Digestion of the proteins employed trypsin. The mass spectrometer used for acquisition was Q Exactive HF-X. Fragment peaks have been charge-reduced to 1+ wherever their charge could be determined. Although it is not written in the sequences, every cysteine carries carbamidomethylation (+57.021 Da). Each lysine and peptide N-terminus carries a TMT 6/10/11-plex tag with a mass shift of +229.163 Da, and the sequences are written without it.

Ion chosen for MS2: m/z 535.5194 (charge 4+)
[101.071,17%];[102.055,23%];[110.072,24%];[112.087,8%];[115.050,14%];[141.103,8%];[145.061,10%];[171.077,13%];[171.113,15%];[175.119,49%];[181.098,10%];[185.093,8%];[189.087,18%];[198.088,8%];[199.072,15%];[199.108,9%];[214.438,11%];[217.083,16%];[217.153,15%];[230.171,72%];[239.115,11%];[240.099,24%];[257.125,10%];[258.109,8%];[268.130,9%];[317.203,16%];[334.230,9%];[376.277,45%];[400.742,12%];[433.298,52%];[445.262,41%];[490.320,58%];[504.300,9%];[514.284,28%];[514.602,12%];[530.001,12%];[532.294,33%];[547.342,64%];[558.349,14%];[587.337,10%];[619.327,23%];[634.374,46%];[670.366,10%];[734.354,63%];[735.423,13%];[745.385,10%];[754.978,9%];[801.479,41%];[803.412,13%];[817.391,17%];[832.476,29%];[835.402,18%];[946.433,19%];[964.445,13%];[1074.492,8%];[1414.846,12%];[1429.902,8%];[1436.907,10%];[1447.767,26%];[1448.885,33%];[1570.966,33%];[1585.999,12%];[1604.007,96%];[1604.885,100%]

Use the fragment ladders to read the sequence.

The 4+ precursor at m/z 535.5194 corresponds to a neutral mass of 2138.048 Da.

The y series goes from the C-terminus, and its starting value is water plus a proton (19.018):
y1 376.277: +357.259 = K(+229.16)
y2 433.298: +57.021 = G
y3 490.320: +57.022 = G
y4 547.342: +57.022 = G
y5 634.374: +87.032 = S
y6 735.423: +101.049 = T
y7 832.476: +97.053 = P
The last y ion falls 1306.58 short of MH+, which corresponds to an unread stretch

Here is the b series, read from the N-terminus and starting from a proton (1.007):
b1 317.203: +316.196 = S with the terminal +229.16
b2 445.262: +128.059 = Q
b3 532.294: +87.032 = S
b4 619.327: +87.033 = S
b5 734.354: +115.027 = D
b6 835.402: +101.048 = T
b7 964.445: +129.043 = E

Across the two ladders, b 964.445 to the complement of y 832.476: 343.14 = an unread stretch

What the steps support is SQSSDTE<gap 343.14>PTSGGGK; they leave the rest open.

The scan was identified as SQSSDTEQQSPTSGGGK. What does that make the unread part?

The gap of 343.14 is QQS, calculated 343.149.
Peptide mass: 2138.049 Da (calculated).

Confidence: 99%
Fragment matches: y1 (376.277), y2 (433.298), y2^2 (217.153), y3 (490.320), y4 (547.342), y5 (634.374), y6 (735.423), y7 (832.476), b1 (317.203), b2 (445.262), b3 (532.294), b4 (619.327), b5 (734.354), b6 (835.402), b7 (964.445), b3-H2O (514.284), b6-H2O (817.391), b7-H2O (946.433), b8-H2O (1074.492), a3 (504.300), GG internal (115.050), SG internal (145.061), TS-H2O internal (171.077), PT-CO internal (171.113), PT-H2O internal (181.098), SP internal (185.093), TS internal (189.087), DT-H2O internal (199.072), PT internal (199.108), DT internal (217.083), EQ-H2O internal (240.099), QQ internal (257.125), EQ internal (258.109), immonium Q (101.071), immonium E (102.055), cleaved tag (230.171)